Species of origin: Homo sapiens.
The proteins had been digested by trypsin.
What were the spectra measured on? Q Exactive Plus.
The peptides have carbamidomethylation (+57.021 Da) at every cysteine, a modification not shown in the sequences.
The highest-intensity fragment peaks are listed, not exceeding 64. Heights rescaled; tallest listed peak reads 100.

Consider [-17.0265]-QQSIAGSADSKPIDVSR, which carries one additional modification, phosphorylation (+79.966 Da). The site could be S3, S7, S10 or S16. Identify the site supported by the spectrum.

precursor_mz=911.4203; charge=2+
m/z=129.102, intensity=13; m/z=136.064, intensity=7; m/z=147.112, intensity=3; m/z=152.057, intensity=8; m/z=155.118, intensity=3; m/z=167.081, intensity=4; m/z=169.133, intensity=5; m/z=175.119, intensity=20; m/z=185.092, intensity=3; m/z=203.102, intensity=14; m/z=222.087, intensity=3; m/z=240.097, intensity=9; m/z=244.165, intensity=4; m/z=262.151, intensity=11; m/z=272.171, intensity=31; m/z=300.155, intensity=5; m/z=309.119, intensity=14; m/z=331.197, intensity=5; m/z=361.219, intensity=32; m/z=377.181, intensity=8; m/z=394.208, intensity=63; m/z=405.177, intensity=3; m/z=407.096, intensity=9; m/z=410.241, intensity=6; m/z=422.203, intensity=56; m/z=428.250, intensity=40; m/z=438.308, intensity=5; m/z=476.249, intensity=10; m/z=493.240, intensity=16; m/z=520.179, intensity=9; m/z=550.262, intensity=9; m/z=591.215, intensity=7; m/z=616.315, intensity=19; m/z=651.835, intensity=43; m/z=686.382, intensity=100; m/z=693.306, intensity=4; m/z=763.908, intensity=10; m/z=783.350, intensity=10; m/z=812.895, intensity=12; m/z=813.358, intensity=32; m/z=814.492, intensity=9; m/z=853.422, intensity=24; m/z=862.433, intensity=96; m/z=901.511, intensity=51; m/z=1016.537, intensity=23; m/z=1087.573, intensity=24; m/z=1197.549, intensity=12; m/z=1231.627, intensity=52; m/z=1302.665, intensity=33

The modification lies on S3, hence [-17.0265]-QQS[+79.9663]IAGSADSKPIDVSR. What is seen for y13²⁺ at 651.835, y12 at 1231.627 and y13 at 1302.665 fits S3 and does not fit S7. When tested against y13²⁺ at 651.835, y8 at 901.511 and y12 at 1231.627, the placement at S3 holds and the placement at S10 does not. For y6 at 686.382, y8 at 901.511 and y12 at 1231.627, S3 gives a match and placement on S16 gives none.

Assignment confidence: 0.99
Identified fragments:
175.119 y1
222.087 b2-H2O
240.097 b2
262.151 y2
309.119 b3-H3PO4
361.219 y3
407.096 b3
422.203 b4-H3PO4
476.249 y4
493.240 b5-H3PO4
520.179 b4
550.262 b6-H3PO4
591.215 b5
616.315 y12²⁺
651.835 y13²⁺
686.382 y6
862.433 p-H3PO4²⁺
901.511 y8
1016.537 y9
1087.573 y10
1231.627 y12
1302.665 y13